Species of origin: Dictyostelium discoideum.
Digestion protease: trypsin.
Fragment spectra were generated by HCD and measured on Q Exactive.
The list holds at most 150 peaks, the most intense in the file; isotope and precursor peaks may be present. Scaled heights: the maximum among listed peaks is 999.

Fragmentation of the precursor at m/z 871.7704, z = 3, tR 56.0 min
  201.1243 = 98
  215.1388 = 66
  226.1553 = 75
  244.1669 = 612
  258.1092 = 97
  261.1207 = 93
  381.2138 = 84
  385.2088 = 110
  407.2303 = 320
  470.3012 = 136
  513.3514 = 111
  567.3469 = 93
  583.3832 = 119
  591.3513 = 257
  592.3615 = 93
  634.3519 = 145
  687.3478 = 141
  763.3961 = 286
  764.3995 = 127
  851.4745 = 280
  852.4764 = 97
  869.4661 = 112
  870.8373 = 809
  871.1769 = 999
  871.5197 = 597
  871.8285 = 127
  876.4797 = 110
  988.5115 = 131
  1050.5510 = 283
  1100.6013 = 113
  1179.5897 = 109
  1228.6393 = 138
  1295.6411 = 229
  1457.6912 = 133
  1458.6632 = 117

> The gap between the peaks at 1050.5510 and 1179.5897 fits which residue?
Delta = 129.0387; match: glutamate (E) (residue mass 129.0426).

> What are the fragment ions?
201.1243 int(SI), 226.1553 y2-18, 244.1669 y2, 258.1092 int(EQ), 407.2303 y3, 470.3012 b4, 583.3832 b5, 634.3519 y5, 763.3961 y6, 764.3995 y6 13C, 851.4745 b8-18, 852.4764 b8-18 13C, 869.4661 b8, 876.4797 y7, 1050.5510 y9, 1179.5897 y10, 1457.6912 y12

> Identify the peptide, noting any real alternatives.
IKEVLGNDWTYDESSIEQVYPK (prob. 0.99)